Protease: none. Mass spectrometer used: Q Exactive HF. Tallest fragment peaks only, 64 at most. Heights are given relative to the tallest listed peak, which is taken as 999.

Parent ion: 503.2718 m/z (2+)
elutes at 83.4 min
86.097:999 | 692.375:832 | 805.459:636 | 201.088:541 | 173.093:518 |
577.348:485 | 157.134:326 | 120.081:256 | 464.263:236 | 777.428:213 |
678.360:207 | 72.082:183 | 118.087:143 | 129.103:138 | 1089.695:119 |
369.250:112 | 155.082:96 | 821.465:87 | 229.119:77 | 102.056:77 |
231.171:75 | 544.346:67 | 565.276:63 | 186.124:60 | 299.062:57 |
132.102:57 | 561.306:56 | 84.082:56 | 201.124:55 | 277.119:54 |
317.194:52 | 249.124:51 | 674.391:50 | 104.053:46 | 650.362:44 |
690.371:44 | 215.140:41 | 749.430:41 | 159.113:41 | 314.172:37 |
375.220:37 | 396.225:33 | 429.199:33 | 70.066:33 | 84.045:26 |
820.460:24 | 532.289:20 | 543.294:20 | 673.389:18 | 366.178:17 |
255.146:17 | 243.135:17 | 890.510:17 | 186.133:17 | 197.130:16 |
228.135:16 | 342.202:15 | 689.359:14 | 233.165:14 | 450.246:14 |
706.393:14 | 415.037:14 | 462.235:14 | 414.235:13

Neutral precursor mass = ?
1004.529 Da, from (m/z − 1.00728) × 2.

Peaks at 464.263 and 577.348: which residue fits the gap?
With a residue mass of 113.084, leucine or isoleucine (L/I) matches the gap of 113.085.

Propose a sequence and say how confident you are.
#1 AEIDLFRAA, 99%

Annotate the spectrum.
y3	317.194
y4	464.263
y5	577.348
y6	692.375
y7	805.459
b2	201.088
b3	314.172
b4	429.199
b6	689.359
a2	173.093
int. ID-CO	201.124
int. EI-CO	215.140
int. ID	229.119
int. EI	243.135
int. IDL	342.202
int. DLFR	532.289
imm(E-H2O)	84.045
imm(L/I)	86.097
imm(E)	102.056
imm(F)	120.081

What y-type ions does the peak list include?
y3, y4, y5, y6 and y7.

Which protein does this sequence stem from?
Kelch-like protein 26 (KLHL26, Q53HC5), residues 222 to 230.

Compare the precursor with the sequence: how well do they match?
A theoretical m/z of 503.2718 puts the error at 0.0 ppm.